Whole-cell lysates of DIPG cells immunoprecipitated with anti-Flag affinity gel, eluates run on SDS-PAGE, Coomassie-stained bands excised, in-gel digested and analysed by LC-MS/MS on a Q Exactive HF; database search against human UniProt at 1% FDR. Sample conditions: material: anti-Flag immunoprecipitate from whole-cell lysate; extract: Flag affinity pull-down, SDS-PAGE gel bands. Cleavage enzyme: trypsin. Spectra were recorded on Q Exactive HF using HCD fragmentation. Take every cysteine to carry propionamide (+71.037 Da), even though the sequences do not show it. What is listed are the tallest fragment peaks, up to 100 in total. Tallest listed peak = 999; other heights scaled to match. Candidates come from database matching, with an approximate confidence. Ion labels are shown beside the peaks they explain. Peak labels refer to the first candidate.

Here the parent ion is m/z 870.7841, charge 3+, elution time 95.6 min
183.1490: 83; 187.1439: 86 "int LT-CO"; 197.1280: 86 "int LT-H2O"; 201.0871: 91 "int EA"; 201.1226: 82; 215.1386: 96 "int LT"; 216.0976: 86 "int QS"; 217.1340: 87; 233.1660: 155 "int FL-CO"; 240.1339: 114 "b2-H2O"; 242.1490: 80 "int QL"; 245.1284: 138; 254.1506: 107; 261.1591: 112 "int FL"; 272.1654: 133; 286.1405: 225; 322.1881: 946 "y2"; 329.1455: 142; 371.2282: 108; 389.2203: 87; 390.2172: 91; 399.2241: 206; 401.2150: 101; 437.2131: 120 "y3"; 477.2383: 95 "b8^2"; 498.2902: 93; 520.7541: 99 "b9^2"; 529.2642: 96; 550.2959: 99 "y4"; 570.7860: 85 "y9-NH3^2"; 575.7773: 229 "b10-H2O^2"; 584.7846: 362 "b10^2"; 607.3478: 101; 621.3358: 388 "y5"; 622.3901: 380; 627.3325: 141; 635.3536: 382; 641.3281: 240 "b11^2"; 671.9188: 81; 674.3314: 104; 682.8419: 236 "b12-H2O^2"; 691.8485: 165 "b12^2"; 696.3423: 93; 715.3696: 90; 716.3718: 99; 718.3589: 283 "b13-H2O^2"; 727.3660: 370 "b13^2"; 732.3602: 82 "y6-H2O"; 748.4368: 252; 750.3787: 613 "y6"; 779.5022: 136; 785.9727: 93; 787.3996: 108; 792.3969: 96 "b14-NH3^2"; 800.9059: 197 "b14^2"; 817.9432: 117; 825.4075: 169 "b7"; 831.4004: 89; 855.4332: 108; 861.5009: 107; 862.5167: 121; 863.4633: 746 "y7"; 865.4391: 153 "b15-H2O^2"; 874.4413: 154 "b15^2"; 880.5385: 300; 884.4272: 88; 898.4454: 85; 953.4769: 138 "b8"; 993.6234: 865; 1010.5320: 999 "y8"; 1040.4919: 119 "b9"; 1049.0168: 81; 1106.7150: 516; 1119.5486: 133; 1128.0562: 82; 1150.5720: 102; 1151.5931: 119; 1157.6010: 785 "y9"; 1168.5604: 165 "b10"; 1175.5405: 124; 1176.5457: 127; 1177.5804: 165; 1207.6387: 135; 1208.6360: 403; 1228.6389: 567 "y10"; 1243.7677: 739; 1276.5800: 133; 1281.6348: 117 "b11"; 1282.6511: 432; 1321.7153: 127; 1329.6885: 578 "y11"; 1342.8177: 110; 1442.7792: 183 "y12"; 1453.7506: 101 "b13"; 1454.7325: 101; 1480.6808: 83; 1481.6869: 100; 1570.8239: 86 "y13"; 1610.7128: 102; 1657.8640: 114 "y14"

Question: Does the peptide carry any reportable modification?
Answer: No, there is none to report.

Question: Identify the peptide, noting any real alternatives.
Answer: KEELTSHQSQLTAFFLEALDFR (prob. 99%)

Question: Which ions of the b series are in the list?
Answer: b7, b8, b9, b10, b11, b12, b13, b14 and b15.